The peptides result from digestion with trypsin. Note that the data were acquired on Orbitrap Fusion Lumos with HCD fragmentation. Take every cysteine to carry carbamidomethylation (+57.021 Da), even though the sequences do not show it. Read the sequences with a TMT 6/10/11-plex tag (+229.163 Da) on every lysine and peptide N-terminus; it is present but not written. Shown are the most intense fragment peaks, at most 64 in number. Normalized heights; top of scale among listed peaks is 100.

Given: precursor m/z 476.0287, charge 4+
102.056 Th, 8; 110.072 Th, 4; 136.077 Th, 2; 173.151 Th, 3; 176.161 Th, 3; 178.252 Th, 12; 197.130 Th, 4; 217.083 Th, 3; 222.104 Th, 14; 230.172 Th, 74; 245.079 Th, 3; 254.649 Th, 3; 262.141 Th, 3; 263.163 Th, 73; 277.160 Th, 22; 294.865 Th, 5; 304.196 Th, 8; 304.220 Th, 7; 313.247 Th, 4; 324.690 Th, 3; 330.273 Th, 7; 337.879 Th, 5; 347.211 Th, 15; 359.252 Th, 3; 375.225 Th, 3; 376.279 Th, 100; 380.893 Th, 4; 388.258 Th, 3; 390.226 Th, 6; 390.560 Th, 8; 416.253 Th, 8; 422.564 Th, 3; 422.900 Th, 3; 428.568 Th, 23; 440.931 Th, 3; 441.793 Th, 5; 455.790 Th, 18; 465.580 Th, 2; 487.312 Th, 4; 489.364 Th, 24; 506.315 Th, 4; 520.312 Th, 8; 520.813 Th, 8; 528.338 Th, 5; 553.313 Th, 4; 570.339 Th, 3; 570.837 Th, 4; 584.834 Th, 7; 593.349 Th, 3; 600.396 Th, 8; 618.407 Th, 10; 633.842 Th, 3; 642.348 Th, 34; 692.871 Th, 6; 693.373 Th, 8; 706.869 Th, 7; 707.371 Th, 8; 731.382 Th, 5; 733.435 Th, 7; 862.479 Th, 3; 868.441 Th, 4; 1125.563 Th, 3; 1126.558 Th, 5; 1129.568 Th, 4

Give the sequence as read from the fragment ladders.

Precursor m/z = 476.0287, charge = 4+, neutral mass = 1900.086 Da.

For the y series, read from the C-terminus and start from water plus a proton (19.018):
y1 376.279: +357.261 = K(+229.16)
y2 489.364: +113.085 = L/I
y3 618.407: +129.043 = E
y4 733.435: +115.028 = D
y5 862.479: +129.044 = E
From the last y ion to the intact peptide (MH+): 1038.61 = a gap (residues unknown)

Stepping through the b ions from the N-terminus, beginning from a proton (1.007):
b1 416.253: +415.246 = W with the terminal +229.16
b2 553.313: +137.060 = H

Joining the ladders at b 553.313 and y 862.479: 486.31 = a gap consistent with E + K(+229.16)

Combined: WH[486.31 Da]EDELK. These steps give only the mass of each gap. Leu and Ile weigh the same, so both are written L.

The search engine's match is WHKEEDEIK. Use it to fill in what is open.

K[TMT6plex]E weighs 486.300, for the gap of 486.31.
Whole peptide: calculated 1900.066 Da, measured 1900.086.

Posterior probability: 99%
Matched peaks:
376.279 y1
230.172 whole tag
642.348 b6 2+
489.364 y2
428.568 b6 3+
277.160 b2 2+
455.790 b3 2+
347.211 b4 3+
618.407 y3
416.253 b1
707.371 b7 2+ 13C
600.396 y3-H2O
304.196 b3 3+
520.813 b4 2+ 13C
102.056 Imm-E
520.312 b4 2+
390.560 b5 3+ 13C
706.869 b7 2+
584.834 b5 2+
733.435 y4
390.226 b5 3+
731.382 internal-KEED
553.313 b2
110.072 Imm-H
487.312 internal-KE
862.479 y5
245.079 internal-ED
388.258 a1
217.083 internal-ED-CO
359.252 y1-NH3